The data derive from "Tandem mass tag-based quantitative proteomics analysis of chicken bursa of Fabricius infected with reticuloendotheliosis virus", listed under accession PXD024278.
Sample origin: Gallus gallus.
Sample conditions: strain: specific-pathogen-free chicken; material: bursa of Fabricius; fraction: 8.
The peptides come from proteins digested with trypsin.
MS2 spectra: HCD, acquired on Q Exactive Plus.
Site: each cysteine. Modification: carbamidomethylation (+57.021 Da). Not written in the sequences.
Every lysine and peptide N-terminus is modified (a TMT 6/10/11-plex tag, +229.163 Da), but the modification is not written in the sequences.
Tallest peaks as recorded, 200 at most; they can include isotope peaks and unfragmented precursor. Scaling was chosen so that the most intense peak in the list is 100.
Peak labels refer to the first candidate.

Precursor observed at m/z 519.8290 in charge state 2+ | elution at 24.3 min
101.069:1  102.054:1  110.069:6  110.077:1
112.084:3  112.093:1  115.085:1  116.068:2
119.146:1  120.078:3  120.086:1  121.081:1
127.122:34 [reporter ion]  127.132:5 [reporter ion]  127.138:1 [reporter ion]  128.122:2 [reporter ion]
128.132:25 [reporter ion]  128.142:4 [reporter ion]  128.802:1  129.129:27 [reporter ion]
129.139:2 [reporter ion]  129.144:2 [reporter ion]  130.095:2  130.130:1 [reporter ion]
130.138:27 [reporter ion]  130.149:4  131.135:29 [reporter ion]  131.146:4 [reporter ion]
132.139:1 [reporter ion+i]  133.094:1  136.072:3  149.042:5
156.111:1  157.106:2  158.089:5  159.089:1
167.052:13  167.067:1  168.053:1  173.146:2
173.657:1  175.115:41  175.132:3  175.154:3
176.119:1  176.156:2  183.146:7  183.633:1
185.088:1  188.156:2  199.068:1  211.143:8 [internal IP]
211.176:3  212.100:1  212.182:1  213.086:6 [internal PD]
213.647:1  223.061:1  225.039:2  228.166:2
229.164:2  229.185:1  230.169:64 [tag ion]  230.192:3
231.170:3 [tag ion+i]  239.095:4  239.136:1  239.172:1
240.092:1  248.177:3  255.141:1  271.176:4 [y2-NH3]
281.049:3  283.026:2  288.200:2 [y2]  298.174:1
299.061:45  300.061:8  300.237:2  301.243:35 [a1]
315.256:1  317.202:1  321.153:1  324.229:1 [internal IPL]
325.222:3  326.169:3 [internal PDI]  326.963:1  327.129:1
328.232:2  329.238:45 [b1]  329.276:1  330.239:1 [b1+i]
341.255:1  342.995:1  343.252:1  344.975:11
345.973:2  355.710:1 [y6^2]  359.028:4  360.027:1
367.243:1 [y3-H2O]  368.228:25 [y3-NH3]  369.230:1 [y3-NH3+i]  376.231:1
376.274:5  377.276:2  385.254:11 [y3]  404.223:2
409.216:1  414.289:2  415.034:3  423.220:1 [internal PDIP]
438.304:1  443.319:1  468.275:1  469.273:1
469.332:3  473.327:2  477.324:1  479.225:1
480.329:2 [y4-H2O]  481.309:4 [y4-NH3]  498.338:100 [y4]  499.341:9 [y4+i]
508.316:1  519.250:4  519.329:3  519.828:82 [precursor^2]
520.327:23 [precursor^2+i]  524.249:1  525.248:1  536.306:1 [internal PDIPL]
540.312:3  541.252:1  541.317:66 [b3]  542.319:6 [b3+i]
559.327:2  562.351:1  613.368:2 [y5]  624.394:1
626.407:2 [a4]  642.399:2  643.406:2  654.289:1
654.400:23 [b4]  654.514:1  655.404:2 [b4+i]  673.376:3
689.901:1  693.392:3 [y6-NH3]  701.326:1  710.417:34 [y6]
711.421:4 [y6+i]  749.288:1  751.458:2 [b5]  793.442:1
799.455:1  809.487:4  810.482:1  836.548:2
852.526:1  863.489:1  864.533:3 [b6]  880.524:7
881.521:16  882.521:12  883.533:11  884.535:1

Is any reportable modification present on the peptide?
No, none.

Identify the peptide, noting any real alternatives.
{"VPDIPLR": "99%"}

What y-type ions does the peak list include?
y2, y3, y4, y5 and y6.